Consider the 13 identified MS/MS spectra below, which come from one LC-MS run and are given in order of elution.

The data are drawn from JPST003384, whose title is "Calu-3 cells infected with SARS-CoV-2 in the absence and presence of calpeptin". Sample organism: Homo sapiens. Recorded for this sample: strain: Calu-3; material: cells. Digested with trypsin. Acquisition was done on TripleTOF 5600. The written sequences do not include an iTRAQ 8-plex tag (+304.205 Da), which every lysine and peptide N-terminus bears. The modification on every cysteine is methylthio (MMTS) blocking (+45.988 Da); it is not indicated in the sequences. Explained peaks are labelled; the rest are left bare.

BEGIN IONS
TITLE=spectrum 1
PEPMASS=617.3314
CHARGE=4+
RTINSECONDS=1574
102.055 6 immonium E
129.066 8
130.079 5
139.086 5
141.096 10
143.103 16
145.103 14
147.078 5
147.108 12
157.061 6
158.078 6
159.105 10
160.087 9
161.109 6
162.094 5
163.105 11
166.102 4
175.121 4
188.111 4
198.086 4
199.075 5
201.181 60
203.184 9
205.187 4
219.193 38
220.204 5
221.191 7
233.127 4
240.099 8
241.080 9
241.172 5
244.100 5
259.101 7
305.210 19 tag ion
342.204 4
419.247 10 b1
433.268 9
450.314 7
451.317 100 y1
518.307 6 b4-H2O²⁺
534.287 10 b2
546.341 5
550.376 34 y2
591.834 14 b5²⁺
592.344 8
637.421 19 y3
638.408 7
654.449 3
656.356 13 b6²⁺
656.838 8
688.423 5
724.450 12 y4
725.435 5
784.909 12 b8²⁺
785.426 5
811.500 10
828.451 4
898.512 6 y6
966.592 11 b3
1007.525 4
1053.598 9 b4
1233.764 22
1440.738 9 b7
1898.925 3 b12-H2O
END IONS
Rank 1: NDKSEEEQSSSSVK
Reliability: 99%
Monoisotopic mass: 2465.3014 Da; Precursor error: -2.0 ppm; Neutral mass: 2465.296 Da

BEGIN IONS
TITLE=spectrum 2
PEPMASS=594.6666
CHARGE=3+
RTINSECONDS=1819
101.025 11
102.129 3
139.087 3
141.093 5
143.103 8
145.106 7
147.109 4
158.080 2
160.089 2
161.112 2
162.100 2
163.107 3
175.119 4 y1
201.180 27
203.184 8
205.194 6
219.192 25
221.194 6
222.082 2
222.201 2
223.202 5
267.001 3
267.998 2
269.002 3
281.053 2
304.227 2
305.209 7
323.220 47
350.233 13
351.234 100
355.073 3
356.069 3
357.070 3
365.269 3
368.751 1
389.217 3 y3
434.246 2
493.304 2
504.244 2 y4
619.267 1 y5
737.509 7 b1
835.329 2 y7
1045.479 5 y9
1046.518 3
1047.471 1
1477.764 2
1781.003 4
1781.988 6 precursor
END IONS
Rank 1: KPITDDDVDR
Reliability: 90%
Monoisotopic mass: 1780.9781 Da; Precursor error: -0.0 ppm; Neutral mass: 1780.978 Da

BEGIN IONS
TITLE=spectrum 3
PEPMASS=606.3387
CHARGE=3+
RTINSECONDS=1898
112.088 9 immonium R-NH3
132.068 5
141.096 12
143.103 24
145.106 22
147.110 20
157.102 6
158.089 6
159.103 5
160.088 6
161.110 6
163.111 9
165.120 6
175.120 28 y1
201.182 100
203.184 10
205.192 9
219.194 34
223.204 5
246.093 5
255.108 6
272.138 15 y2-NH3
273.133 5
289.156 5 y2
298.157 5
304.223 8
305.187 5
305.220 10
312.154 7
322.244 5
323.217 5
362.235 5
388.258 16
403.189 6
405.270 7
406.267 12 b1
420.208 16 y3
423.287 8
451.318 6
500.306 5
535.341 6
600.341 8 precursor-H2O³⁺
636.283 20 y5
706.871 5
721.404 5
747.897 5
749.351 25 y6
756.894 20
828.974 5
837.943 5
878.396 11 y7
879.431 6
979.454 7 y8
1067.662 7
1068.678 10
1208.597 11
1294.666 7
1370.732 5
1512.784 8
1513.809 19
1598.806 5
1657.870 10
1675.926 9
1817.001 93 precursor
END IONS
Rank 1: TKTEISEMNR
Reliability: 99%
Monoisotopic mass: 1815.9974 Da; Precursor error: -1.7 ppm; Neutral mass: 1815.994 Da

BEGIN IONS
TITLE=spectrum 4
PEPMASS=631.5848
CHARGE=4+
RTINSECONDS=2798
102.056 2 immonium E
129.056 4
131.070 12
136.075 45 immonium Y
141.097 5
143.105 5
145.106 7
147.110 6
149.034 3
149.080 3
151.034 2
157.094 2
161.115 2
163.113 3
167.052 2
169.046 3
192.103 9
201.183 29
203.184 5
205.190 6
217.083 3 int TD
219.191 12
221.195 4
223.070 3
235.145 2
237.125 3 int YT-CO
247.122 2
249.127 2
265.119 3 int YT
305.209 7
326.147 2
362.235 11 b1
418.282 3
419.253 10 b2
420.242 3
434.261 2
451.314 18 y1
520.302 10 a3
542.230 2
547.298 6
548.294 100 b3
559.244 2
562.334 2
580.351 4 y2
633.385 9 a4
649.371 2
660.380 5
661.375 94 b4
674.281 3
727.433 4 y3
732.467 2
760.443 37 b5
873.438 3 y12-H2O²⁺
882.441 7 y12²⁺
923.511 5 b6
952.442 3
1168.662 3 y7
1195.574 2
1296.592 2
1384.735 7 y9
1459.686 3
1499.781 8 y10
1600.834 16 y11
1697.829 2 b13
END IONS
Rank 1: GGELVYTDSEARDVFEK
Reliability: 99%
Monoisotopic mass: 2522.3114 Da; Precursor error: -0.5 ppm; Neutral mass: 2522.310 Da

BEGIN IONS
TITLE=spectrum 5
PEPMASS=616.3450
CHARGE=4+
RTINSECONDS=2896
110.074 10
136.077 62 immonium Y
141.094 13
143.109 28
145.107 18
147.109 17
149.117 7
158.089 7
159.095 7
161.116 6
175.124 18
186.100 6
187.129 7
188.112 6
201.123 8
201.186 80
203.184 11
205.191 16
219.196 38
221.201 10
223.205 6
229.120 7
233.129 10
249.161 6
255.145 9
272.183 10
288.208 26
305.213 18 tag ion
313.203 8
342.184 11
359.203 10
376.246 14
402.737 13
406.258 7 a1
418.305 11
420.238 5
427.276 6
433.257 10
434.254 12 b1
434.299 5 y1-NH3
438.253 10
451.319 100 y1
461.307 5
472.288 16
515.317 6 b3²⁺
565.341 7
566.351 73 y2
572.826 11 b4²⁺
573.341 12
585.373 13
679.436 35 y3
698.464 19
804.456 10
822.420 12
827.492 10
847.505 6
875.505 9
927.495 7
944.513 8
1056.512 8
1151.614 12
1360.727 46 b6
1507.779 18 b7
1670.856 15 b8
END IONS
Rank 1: EKYDTDFYILDK
Reliability: 99%
Monoisotopic mass: 2461.3509 Da; Precursor error: +0.0 ppm; Neutral mass: 2461.351 Da

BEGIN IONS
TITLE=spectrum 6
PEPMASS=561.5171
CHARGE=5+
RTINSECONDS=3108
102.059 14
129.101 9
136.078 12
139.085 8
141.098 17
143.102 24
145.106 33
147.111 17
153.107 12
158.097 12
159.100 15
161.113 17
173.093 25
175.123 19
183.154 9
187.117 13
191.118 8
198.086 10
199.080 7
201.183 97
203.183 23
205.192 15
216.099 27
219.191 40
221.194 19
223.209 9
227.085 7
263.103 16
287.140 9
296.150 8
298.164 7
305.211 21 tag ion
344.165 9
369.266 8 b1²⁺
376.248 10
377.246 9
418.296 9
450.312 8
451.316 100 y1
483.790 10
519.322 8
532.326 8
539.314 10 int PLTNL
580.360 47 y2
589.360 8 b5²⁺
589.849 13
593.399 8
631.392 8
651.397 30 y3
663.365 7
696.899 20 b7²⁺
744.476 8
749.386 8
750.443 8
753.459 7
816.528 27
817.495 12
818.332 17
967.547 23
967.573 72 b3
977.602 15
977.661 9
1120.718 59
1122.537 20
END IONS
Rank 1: KDDPLTNLNTAFDVAEK
Reliability: 90%
Monoisotopic mass: 2802.5532 Da; Precursor error: -1.4 ppm; Neutral mass: 2802.549 Da

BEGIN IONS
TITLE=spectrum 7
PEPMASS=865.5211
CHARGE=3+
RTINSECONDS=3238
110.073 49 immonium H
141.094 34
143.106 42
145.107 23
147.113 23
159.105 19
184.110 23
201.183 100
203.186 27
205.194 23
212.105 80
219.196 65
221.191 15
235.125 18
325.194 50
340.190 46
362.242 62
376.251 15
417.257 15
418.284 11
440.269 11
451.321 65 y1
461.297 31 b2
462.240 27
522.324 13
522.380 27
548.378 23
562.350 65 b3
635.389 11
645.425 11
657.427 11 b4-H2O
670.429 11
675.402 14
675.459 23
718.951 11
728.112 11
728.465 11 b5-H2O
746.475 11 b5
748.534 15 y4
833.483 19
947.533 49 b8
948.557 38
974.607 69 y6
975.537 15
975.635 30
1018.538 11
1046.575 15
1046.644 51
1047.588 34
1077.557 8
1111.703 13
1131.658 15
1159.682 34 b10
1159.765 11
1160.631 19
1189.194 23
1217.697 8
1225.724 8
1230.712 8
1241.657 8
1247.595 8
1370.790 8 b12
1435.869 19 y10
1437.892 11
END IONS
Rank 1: GVTIASGGVLPNIHPELLAK
Reliability: 90%
Monoisotopic mass: 2593.5417 Da; Precursor error: -0.1 ppm; Neutral mass: 2593.541 Da

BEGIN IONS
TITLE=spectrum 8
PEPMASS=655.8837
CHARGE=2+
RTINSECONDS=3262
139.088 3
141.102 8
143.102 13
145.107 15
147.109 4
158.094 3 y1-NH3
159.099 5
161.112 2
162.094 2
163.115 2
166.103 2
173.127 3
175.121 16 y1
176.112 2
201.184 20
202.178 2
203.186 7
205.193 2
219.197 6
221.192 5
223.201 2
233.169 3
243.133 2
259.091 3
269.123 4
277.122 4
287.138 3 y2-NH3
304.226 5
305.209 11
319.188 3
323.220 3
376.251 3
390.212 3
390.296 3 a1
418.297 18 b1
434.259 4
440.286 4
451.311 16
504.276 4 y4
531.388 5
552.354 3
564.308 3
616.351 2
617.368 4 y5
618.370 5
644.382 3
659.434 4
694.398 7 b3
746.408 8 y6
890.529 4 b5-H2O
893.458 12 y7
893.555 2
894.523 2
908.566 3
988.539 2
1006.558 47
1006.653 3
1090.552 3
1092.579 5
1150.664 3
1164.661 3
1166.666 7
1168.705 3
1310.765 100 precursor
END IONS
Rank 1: LFELTVER
Reliability: 98%
Monoisotopic mass: 1309.7549 Da; Precursor error: -1.5 ppm; Neutral mass: 1309.753 Da

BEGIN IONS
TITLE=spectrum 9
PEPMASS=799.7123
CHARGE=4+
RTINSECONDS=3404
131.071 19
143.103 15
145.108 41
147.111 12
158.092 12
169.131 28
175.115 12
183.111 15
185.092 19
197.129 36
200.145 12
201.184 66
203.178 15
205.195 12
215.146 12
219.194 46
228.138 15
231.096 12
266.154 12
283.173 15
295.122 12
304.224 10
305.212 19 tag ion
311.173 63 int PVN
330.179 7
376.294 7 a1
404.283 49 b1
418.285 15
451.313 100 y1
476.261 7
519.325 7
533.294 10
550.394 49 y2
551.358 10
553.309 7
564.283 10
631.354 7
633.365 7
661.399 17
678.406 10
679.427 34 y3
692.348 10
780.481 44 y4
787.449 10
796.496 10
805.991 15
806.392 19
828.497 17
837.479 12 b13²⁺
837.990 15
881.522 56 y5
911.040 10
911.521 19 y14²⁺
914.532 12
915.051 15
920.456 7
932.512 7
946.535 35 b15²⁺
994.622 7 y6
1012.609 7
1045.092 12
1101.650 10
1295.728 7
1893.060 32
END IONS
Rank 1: VETGILRPGM[+15.9949]VVTFAPVNITTEVK
Reliability: 85%
Close rivals: other (15%)
Monoisotopic mass: 3194.8198 Da; Precursor error: +0.1 ppm; Neutral mass: 3194.820 Da

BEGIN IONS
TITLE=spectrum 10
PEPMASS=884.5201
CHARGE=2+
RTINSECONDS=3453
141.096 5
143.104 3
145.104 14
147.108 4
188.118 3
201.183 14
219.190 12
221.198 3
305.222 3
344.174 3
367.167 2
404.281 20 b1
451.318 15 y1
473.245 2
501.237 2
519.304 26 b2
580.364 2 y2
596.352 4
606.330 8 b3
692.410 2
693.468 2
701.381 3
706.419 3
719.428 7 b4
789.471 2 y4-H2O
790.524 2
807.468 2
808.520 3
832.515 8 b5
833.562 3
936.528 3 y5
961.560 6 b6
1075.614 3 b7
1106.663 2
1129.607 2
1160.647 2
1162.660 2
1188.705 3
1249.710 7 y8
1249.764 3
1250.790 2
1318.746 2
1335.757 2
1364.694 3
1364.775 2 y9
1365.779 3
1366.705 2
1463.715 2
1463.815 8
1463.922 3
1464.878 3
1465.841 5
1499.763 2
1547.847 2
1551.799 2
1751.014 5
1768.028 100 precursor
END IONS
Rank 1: VDSLLENLEK
Reliability: 99%
Monoisotopic mass: 1767.0239 Da; Precursor error: +1.0 ppm; Neutral mass: 1767.026 Da

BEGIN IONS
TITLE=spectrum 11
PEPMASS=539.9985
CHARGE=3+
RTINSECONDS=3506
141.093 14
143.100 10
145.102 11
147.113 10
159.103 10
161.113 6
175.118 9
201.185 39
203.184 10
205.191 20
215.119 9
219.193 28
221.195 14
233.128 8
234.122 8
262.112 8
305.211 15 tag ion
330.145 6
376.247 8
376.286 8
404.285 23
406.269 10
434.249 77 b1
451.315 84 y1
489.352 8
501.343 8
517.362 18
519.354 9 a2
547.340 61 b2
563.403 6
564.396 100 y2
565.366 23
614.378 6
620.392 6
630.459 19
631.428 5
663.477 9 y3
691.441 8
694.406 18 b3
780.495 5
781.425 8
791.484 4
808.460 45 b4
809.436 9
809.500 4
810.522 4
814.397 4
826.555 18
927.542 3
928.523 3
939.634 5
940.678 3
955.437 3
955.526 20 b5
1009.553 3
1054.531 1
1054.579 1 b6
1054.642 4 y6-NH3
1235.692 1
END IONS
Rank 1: EIFNFVLK
Reliability: 99%
Monoisotopic mass: 1616.9751 Da; Precursor error: -0.9 ppm; Neutral mass: 1616.974 Da

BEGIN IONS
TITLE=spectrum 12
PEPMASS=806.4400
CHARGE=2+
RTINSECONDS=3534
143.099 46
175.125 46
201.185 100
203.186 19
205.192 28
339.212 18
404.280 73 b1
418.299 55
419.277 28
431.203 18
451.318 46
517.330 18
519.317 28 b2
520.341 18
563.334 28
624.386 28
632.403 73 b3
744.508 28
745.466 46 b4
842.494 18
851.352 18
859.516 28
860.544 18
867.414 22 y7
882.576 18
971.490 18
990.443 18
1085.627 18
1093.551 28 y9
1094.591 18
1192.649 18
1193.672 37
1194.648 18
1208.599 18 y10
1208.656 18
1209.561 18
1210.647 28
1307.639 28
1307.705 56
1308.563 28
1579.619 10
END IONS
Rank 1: VDIIPGFEFDR
Reliability: 90%
Monoisotopic mass: 1610.8611 Da; Precursor error: +2.7 ppm; Neutral mass: 1610.865 Da

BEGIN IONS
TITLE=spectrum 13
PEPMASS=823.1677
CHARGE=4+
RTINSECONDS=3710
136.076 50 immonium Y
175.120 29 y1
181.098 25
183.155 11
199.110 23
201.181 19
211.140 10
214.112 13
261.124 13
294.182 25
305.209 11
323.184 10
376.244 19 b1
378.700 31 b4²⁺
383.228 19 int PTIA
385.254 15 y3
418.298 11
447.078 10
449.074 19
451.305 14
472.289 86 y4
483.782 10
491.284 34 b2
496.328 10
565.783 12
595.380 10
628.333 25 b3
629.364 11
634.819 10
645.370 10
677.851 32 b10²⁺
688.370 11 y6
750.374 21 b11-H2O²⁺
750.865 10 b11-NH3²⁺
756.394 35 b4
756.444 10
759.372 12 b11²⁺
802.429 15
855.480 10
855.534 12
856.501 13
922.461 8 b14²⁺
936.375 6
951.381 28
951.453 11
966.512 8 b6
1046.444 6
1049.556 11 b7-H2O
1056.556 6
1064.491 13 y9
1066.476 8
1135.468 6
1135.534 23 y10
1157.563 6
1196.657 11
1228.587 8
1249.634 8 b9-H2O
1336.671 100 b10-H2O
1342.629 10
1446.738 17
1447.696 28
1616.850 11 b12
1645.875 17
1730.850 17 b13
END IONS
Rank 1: ADHQPLTEASYVNLPTIALCNTDSPLR
Reliability: 99%
Monoisotopic mass: 3288.6426 Da; Precursor error: -0.3 ppm; Neutral mass: 3288.642 Da